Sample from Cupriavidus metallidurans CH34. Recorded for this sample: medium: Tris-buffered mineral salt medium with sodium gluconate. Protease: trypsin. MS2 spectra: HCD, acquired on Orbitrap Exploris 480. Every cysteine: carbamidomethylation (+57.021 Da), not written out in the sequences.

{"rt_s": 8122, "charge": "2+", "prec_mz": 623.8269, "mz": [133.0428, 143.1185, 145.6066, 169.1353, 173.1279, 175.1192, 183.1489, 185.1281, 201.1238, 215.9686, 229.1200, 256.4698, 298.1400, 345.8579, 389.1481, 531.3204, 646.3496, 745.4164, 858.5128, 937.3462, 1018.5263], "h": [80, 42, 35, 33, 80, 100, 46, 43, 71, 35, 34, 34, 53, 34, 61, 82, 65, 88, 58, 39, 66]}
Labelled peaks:
175.1192  y1
531.3204  y4
646.3496  y5
745.4164  y6
858.5128  y7
1018.5263  y8
229.1200  b2
389.1481  b3
201.1238  a2
133.0428  imm(C(cam))
Best candidate: IDCLVDKLDR
How sure: almost certain, 99%
Mods: only the fixed ones
Precursor error: +0.4 ppm
Explained intensity: 60%
Bonds covered: 6 of 9
Observed mass: 1245.639 Da